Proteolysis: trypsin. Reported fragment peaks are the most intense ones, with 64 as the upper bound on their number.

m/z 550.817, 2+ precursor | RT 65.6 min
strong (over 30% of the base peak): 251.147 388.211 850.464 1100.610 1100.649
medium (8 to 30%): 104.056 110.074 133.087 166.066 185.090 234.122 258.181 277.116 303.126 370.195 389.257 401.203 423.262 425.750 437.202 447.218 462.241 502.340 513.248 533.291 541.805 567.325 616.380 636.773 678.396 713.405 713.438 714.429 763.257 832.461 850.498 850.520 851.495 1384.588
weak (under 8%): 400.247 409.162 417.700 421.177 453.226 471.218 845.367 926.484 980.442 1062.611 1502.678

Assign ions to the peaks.
- 389.26: y3 +NKK
- 502.34: y4 +L
- 616.38: y5 +N
- 713.44: y6 +P
- 850.50: y7 +H
- 425.75: y7++
- 251.15: b2 +IH
- 388.21: b3 +H
- 258.18: y2-NH3
- 370.20: b3-H2O
- 541.81: parent-H2O++
- 567.33: internal-PNLNK
- 110.07: immonium H
- 851.50: y7 iso1

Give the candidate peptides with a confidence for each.
IHHPNLNKK
Match confidence: 99%

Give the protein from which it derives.
Peptide ABC transporter ATP-binding protein (BIZ48_00915, A0A1Q9JBD3, Helicobacter pylori), residues 118 to 126; it is shared, with other genes numbering 12.